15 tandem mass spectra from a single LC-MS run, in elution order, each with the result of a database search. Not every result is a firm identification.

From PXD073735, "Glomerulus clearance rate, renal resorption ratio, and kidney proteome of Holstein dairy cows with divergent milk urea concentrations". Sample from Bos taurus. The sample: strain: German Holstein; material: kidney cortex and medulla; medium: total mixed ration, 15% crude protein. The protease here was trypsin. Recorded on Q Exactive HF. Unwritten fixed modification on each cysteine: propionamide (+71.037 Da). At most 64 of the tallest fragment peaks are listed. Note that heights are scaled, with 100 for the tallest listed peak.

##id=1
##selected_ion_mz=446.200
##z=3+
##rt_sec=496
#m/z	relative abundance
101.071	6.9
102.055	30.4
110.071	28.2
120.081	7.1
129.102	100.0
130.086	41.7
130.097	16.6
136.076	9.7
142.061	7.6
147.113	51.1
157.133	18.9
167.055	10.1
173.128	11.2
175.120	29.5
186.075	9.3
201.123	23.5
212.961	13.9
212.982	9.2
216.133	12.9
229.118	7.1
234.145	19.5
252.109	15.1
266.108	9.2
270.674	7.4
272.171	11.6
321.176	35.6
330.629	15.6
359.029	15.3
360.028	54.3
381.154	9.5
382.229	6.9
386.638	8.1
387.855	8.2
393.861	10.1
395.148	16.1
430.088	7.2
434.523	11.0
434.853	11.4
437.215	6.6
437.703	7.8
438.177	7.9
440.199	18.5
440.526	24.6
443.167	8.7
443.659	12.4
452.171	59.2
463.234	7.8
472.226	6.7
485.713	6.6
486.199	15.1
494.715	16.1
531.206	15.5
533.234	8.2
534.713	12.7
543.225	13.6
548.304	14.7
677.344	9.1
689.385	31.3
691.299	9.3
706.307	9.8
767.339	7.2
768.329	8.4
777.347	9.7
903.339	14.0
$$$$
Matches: {"[Formyl]-NNHHEENISSK": "85%"}
Neutral mass: 1335.578 Da; Order not fixed by the main ion series: N1-H3
Ions assigned: immonium E = 102.06, immonium H = 110.07, y(1)-H2O = 129.10, y(1)-NH3 = 130.09, y(1) = 147.11, IS-CO internal = 173.13, IS internal = 201.12, y(2)-H2O = 216.13, y(2) = 234.15, NH internal = 252.11, b(4) 2+ = 266.11, y(3) = 321.18, b(5) 2+ = 330.63, b(6)-NH3 2+ = 386.64, b(6) 2+ = 395.15, precursor-H2O 3+ = 440.20, precursor-NH3 3+ = 440.53, b(7)-H2O 2+ = 443.17, b(7)-NH3 2+ = 443.66, b(7) 2+ = 452.17, y(8) 2+ = 472.23, b(4) = 531.21, b(9)-H2O 2+ = 543.23, y(5) = 548.30, y(6) = 677.34, b(7) = 903.34

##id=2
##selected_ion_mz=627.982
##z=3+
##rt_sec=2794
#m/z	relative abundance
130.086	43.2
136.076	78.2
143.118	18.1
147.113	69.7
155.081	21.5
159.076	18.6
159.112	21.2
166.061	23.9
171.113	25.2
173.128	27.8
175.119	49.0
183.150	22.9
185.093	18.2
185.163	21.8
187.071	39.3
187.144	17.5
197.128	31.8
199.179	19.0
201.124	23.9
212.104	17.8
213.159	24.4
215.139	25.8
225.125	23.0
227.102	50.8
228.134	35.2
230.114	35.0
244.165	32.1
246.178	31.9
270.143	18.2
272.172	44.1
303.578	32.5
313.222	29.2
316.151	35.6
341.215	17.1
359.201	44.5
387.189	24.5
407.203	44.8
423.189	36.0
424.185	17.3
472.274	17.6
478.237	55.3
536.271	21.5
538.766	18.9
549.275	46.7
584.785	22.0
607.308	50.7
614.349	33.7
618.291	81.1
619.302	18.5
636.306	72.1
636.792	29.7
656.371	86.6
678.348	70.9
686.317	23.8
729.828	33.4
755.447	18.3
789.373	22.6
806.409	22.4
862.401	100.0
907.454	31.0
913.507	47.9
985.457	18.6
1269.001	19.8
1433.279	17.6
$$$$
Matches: {"[Formyl]-HLQAASPELTQAAIM[Oxidation]EK": "90%"}
Neutral mass: 1880.924 Da; Order not fixed by the main ion series: L2-Q3, P7-E8, M15-E16
Ions assigned: y(1)-NH3 = 130.09, y(1) = 147.11, b(1) = 166.06, AAS-H2O internal = 212.10, AAS internal = 230.11, b(3) = 407.20, y(3) = 423.19, y(4)-CH4SO = 472.27, b(4) = 478.24, y(4) = 536.27, b(10) 2+ = 538.77, b(5) = 549.28, y(5) = 607.31, y(6)-CH4SO = 614.35, b(6)-H2O = 618.29, b(6) = 636.31, y(6) = 678.35, y(7)-NH3 = 789.37, y(7) = 806.41, b(8) = 862.40, y(8) = 907.45

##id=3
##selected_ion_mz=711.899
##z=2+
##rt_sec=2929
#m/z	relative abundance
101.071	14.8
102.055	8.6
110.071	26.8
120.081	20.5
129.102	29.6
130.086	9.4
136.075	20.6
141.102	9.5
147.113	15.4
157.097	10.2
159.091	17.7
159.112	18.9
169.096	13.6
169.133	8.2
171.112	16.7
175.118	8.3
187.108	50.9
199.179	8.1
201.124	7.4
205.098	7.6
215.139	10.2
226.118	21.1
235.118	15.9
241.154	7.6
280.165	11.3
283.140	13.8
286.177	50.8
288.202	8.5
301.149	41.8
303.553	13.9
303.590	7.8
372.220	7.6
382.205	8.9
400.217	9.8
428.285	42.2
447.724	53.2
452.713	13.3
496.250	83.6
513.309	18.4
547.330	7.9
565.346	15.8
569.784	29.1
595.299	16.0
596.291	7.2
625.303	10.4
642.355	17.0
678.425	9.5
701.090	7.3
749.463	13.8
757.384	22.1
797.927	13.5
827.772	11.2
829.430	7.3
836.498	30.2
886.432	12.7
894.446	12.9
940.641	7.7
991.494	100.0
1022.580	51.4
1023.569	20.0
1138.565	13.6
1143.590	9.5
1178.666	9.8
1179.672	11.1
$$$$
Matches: {"GSVGVWSAIHPALK with an M+1 precursor": "99%"}
Neutral mass: 1421.783 Da (M+1 peak); Order not fixed by the main ion series: G1-V3, P11-L13
Ions assigned: immonium H = 110.07, y(1)-H2O = 129.10, y(1)-NH3 = 130.09, y(1) = 147.11, immonium W = 159.09, b(3)-H2O = 226.12, b(4)-H2O = 283.14, b(4) = 301.15, a(5) = 372.22, b(5)-H2O = 382.21, b(5) = 400.22, y(4) = 428.29, y(5) = 565.35, y(6) = 678.43, y(7) = 749.46, y(8) = 836.50, y(9) = 1022.58, y(11) = 1178.67, y(11) M+1 = 1179.67

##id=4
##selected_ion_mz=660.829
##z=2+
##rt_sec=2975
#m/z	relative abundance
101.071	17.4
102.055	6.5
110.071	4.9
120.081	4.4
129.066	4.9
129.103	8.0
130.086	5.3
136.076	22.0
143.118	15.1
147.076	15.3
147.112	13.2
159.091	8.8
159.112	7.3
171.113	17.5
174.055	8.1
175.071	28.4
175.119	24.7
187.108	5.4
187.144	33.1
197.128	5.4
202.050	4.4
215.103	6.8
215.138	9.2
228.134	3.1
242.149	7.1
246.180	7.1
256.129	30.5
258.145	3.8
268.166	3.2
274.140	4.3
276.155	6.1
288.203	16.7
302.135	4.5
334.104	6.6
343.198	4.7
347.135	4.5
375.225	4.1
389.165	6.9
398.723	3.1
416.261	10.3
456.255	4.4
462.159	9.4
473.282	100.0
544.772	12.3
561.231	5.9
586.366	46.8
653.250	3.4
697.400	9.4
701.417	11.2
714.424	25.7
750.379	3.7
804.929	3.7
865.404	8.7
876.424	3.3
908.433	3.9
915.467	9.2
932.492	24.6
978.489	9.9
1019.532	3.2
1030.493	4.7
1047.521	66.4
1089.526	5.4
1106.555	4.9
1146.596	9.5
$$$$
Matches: {"SSVDW[Dioxidation]QIGQLR": "90%"}
Neutral mass: 1319.643 Da; Order not fixed by the main ion series: none
Ions assigned: immonium Q = 101.07, IG-CO internal = 143.12, a(2) = 147.08, immonium W = 159.09, SV-CO internal = 159.11, IG internal = 171.11, b(2) = 175.07, y(1) = 175.12, SV internal = 187.11, VD internal = 215.10, QI internal = 242.15, b(3)-H2O = 256.13, b(3) = 274.14, y(2) = 288.20, SVD internal = 302.14, DW[Dioxidation] internal = 334.10, W[Dioxidation]Q internal = 347.14, b(4) = 389.17, y(3) = 416.26, y(4)-NH3 = 456.26, DW[Dioxidation]Q internal = 462.16, y(4) = 473.28, VDW[Dioxidation]Q internal = 561.23, y(5) = 586.37, y(6)-NH3 = 697.40, y(6) = 714.42, y(7)-NH3 = 915.47, y(7) = 932.49, y(8)-NH3 = 1030.49, y(8) = 1047.52, y(9) = 1146.60

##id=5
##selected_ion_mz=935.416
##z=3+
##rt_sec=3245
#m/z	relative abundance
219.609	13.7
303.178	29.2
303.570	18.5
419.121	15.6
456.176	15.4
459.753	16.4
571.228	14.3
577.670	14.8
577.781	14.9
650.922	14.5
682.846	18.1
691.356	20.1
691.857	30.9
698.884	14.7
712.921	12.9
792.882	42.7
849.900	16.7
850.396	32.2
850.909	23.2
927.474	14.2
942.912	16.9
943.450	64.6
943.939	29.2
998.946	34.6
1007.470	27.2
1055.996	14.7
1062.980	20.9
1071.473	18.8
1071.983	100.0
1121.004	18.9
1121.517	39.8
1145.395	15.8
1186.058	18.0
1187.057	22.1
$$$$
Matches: {"AADCEVEQ[Deamidated]WDSDEPIPREDLEQR with an M+2 precursor": "55%", "AADCEVEQWDSDEPIPREDLEQ[Deamidated]R with an M+2 precursor": "30%"}
Neutral mass: 2803.226 Da (M+2 peak)
Ions assigned (best match): y(2) = 303.18, DCE internal = 419.12, y(11)-NH3 2+ = 682.85, y(11) 2+ = 691.36, y(11) 2+ M+1 = 691.86, y(14) 2+ = 849.90, y(14) 2+ M+1 = 850.40, y(16)-NH3 2+ = 998.95, y(16) 2+ = 1007.47, y(17)-H2O 2+ = 1062.98, y(17) 2+ = 1071.98, y(18) 2+ = 1121.52

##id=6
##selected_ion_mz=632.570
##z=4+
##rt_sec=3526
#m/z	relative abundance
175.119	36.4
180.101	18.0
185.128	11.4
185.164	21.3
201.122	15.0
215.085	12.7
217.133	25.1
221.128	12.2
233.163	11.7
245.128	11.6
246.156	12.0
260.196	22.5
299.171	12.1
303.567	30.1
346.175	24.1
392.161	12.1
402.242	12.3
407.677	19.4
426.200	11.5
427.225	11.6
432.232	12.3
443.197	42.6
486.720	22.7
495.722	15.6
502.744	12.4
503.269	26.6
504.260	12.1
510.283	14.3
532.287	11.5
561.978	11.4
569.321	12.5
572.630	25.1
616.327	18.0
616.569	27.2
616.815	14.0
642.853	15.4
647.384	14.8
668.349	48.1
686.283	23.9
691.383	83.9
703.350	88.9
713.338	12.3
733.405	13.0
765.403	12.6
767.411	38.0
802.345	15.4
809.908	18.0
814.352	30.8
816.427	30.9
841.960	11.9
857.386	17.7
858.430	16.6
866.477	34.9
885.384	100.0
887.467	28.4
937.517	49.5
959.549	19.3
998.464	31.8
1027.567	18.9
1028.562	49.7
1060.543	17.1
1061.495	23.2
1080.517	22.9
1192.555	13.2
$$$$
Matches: {"RPEMGDQALM[Oxidation]PFTVAVVHEVQR with an M+1 precursor": "99%"}
Neutral mass: 2526.251 Da (M+1 peak); Order not fixed by the main ion series: R1-D6, T13-V14, H18-E19, V20-Q21
Ions assigned: y(1) = 175.12, PFT internal = 346.18, M[Oxidation]PF internal = 392.16, y(3) = 402.24, b(7) 2+ = 407.68, b(8) 2+ = 443.20, y(9)-NH3 2+ = 510.28, y(10) 2+ = 569.32, y(11) 2+ = 642.85, y(5) = 668.35, b(6) = 686.28, y(12) 2+ = 691.38, y(6) = 767.41, b(7) = 814.35, a(8) = 857.39, y(7) = 866.48, b(8) = 885.38, y(8) = 937.52, b(9) = 998.46

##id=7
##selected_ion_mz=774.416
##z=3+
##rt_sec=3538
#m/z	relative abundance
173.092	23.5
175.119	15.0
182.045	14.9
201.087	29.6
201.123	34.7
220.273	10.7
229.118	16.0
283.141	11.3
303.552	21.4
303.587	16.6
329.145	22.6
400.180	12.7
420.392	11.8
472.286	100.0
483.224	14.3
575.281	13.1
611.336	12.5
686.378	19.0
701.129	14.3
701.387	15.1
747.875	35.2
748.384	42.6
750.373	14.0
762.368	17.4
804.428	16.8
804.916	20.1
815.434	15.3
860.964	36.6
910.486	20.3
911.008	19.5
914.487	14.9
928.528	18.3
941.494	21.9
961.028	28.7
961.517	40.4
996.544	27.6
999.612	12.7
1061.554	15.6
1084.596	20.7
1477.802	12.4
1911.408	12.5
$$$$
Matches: {"AEQATVLIGSEHGLVEVDPVTR with an M+1 precursor": "90%"}
Neutral mass: 2320.226 Da (M+1 peak); Order not fixed by the main ion series: A1-E2, G9-E11, G13-L14, V17-D18, P19-T21
Ions assigned: a(2) = 173.09, y(1) = 175.12, b(2) = 201.09, TV internal = 201.12, VE internal = 229.12, b(3) = 329.15, b(4) = 400.18, y(4) = 472.29, b(5)-H2O = 483.22, y(11) 2+ = 611.34, y(6) = 686.38, y(14) 2+ = 747.88, y(15) 2+ = 804.43, y(7) = 815.43, y(16) 2+ = 860.96, y(17) 2+ = 910.49, y(8) = 914.49, y(18) 2+ = 961.03, y(19) 2+ = 996.54, y(10) = 1084.60

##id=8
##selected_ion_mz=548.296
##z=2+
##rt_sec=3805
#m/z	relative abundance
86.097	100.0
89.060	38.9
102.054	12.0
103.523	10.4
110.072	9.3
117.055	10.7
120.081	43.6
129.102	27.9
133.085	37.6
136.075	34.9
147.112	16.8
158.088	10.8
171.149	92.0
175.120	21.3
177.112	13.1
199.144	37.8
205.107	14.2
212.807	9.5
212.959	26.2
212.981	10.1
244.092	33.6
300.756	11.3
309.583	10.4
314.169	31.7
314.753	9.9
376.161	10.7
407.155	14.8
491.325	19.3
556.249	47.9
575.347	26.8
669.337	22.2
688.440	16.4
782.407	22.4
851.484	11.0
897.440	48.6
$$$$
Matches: {"VVDLLYW[Dioxidation]R": "90%"}
Neutral mass: 1094.577 Da; Order not fixed by the main ion series: Y6-W7
Ions assigned: immonium L/I = 86.10, immonium Y = 136.08, a(2) = 171.15, y(1) = 175.12, b(2) = 199.14, b(3) = 314.17, y(2)-NH3 = 376.16, y(3) = 556.25, y(4) = 669.34, y(5) = 782.41, y(6) = 897.44

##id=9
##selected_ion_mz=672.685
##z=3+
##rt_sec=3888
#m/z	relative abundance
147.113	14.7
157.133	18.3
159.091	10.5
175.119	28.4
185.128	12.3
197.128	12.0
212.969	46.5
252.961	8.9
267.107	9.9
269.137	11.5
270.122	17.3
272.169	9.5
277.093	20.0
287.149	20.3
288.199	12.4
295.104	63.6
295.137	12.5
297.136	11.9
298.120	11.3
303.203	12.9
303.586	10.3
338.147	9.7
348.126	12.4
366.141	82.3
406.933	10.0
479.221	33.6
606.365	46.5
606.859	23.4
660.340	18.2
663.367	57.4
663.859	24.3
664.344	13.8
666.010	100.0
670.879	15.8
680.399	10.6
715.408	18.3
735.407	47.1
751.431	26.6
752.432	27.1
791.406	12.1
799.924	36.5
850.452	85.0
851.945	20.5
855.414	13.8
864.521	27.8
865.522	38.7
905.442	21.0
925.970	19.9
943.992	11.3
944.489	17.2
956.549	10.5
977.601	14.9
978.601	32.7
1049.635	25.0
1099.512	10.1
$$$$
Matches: {"QWTEEEVRGALAENLLR with an M+2 precursor": "99%"}
Neutral mass: 2015.033 Da (M+2 peak); Order not fixed by the main ion series: Q1-W2, V7-R8, G9-L11, A12-L15
Ions assigned: immonium W = 159.09, y(1) = 175.12, a(2) = 287.15, y(2) = 288.20, b(2)-H2O = 297.14, b(2)-NH3 = 298.12, y(11) 2+ = 606.37, precursor-H2O 3+ = 666.01, y(12) 2+ = 670.88, y(6) = 715.41, y(13) 2+ = 735.41, y(14)-NH3 2+ = 791.41, y(14) 2+ = 799.92, y(15) 2+ = 850.45, b(15)-NH3 2+ = 855.41, y(9) = 956.55

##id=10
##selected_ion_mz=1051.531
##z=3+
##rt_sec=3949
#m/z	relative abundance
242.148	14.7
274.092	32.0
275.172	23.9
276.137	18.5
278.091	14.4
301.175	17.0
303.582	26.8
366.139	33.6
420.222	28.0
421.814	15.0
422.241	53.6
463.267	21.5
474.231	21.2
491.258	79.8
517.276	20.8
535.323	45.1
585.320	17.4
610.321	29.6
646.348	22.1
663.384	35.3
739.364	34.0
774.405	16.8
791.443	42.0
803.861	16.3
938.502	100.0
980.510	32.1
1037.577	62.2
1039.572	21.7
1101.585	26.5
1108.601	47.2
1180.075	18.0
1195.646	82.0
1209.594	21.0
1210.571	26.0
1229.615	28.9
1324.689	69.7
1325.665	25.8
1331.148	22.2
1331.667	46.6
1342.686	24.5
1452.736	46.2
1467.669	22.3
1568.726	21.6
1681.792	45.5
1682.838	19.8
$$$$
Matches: {"AKQYPPSTQVELQNDGAESAVFQQLFQK with an M+1 precursor": "98%"}
Neutral mass: 3151.571 Da (M+1 peak); Order not fixed by the main ion series: A1-Y4, P5-E11, N14-D15, G16-A17, Q27-K28
Ions assigned: LQ internal = 242.15, y(2) = 275.17, FQ internal = 276.14, KQY internal = 420.22, y(3) = 422.24, a(4) = 463.27, b(4)-NH3 = 474.23, b(4) = 491.26, KQYP internal = 517.28, y(4) = 535.32, PPSTQV internal = 610.32, y(5)-NH3 = 646.35, y(5) = 663.38, y(6)-NH3 = 774.41, y(6) = 791.44, y(7) = 938.50, y(8) = 1037.58, y(9) = 1108.60, y(10) = 1195.65, b(11) = 1229.62, y(11) = 1324.69, b(12)-NH3 = 1325.67, y(24) 2+ = 1331.15, b(12) = 1342.69, y(13) = 1452.74, y(15) = 1681.79

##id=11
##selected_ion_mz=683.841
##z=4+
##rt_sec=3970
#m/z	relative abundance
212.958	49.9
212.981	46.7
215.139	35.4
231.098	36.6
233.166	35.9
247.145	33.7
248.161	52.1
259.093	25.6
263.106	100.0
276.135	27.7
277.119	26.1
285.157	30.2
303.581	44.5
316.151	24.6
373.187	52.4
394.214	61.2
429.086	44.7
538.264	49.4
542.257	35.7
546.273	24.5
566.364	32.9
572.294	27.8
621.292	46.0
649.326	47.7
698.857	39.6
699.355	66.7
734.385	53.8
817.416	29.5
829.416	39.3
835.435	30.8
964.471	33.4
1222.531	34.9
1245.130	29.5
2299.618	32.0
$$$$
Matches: {"FRSETITEEELVGLM[Oxidation]NKFVEDTK with an M+1 precursor": "85%"}
Neutral mass: 2731.335 Da (M+1 peak); Order not fixed by the main ion series: F1-T5, E9-L11, G13-D21, T22-K23
Ions assigned: y(2) = 248.16, b(9)-H2O 2+ = 538.26, b(5) = 621.29, y(11) 2+ = 649.33, y(12) 2+ = 698.86, y(12) 2+ M+1 = 699.36, b(6) = 734.39, b(7)-H2O = 817.42, b(7) = 835.44, b(8) = 964.47

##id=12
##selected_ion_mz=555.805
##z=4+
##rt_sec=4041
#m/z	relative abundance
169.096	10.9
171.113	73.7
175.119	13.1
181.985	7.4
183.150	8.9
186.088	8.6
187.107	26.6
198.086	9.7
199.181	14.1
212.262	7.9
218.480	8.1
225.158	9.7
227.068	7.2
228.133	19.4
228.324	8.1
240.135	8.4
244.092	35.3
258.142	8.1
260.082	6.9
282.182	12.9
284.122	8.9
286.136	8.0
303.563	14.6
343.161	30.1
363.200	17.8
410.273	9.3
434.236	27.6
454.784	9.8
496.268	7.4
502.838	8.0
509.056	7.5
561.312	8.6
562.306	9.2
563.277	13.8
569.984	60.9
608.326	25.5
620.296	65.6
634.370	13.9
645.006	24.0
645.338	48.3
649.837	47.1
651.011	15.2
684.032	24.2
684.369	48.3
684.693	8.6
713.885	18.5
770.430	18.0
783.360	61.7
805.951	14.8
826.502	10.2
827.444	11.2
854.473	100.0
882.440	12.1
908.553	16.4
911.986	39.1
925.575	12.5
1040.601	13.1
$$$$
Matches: unassigned
Neutral mass: 2219.191 Da

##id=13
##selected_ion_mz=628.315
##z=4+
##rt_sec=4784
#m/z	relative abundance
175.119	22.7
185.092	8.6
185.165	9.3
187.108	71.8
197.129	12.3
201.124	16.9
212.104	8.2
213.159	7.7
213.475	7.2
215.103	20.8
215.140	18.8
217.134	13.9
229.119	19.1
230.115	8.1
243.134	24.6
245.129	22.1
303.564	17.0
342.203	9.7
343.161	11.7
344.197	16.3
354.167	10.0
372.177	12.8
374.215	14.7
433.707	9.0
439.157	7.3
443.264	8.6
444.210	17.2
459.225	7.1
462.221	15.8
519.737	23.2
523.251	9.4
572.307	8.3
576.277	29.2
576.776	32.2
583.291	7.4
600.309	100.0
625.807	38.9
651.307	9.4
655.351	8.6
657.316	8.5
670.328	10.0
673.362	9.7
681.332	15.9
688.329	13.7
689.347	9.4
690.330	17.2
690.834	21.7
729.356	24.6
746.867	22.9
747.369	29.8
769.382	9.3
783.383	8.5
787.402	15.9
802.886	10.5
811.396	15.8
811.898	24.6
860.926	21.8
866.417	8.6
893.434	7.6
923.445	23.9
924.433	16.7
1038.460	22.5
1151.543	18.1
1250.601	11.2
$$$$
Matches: {"DVQTPFVVELEVLDGHEPEAQR with an M+3 precursor": "99%"}
Neutral mass: 2509.231 Da (M+3 peak); Order not fixed by the main ion series: D1-V2, P5-F6, P18-E19, A20-Q21
Ions assigned: y(1) = 175.12, VL-CO internal = 185.17, a(2) = 187.11, VE-CO internal = 201.12, QT-H2O internal = 212.10, VL internal = 213.16, b(2) = 215.10, EL-CO internal = 215.14, PF-CO internal = 217.13, VE internal = 229.12, QT internal = 230.12, EL internal = 243.13, PF internal = 245.13, VEL internal = 342.20, b(3) = 343.16, PFV internal = 344.20, ELE-H2O internal = 354.17, ELE internal = 372.18, y(3) = 374.22, y(7) 2+ = 433.71, DGHE internal = 439.16, PFVV internal = 443.26, b(4) = 444.21, y(8) 2+ = 462.22, y(9) 2+ = 519.74, b(5)-H2O = 523.25, PFVVE internal = 572.31, y(10) 2+ = 576.28, y(10) 2+ M+1 = 576.78, y(5)-NH3 = 583.29, y(5) = 600.31, y(11) 2+ = 625.81, b(6)-H2O = 670.33, y(12)-H2O 2+ = 681.33, b(6) = 688.33, y(12) 2+ = 690.33, y(12) 2+ M+1 = 690.83, y(6) = 729.36, y(13) 2+ = 746.87, y(13) 2+ M+1 = 747.37, b(7)-H2O = 769.38, b(7) = 787.40, y(14)-NH3 2+ = 802.89, y(14) 2+ = 811.40, y(14) 2+ M+1 = 811.90, y(15) 2+ = 860.93, y(7) = 866.42, y(8) = 923.45, y(9) = 1038.46, y(10) = 1151.54, y(11) = 1250.60

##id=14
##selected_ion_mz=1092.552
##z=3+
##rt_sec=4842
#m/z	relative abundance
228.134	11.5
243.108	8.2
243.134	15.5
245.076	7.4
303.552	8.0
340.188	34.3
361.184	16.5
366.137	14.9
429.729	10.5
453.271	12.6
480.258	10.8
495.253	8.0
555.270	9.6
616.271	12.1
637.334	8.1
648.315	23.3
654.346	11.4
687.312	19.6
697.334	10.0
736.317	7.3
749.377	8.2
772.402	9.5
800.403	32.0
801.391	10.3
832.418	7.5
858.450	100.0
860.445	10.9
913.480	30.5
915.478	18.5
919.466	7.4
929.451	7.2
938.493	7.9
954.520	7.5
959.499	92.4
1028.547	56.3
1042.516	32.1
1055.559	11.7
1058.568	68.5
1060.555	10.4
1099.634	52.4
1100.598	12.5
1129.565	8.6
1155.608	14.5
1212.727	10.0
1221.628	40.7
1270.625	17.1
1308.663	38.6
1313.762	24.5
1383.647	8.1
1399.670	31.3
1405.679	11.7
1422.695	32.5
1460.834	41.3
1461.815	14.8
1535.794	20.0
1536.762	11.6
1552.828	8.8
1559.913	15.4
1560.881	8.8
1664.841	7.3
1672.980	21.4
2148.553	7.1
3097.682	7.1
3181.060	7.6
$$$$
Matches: {"YSHDIALLELDEPLELNSYVTPICIADR with an M+2 precursor": "99%"}
Neutral mass: 3274.634 Da (M+2 peak); Order not fixed by the main ion series: Y1-I5, P13-L14, P22-I23, C24-I25, A26-R28
Ions assigned: LN internal = 228.13, LE internal = 243.13, DE internal = 245.08, EPL internal = 340.19, y(3) = 361.18, y(7) 2+ = 429.73, PLEL internal = 453.27, y(8) 2+ = 480.26, b(5) = 616.27, y(5) = 648.32, PLELNS internal = 654.35, b(6) = 687.31, a(7) = 772.40, b(7) = 800.40, y(7) = 858.45, b(8) = 913.48, y(8) = 959.50, b(9) = 1042.52, y(9) = 1058.57, b(10) = 1155.61, y(10) = 1221.63, b(11) = 1270.63, y(11) = 1308.66, b(12) = 1399.67, y(12)-NH3 = 1405.68, y(12) = 1422.70, y(13) = 1535.79, y(14) = 1664.84

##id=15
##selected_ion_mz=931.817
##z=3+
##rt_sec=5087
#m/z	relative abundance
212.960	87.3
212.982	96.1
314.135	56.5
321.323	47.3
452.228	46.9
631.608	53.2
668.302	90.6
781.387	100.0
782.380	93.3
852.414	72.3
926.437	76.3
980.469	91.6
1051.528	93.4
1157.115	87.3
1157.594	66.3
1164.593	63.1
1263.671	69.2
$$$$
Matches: {"LSIVDDEATLNGMGLVIAQALSEYNR with an M+1 precursor": "75%", "LSIVDDEATLN[Deamidated]GMGLVIAQALSEYNR": "15%"}
The 1 Da shift has two readings: isotope or deamidation.
Neutral mass: 2792.429 Da (M+1 peak)
Ions assigned (best match): y(3) = 452.23, y(5) = 668.30, y(6) = 781.39, y(7) = 852.41, b(9)-H2O = 926.44, y(8) = 980.47, y(9) = 1051.53, y(10) = 1164.59, y(11) = 1263.67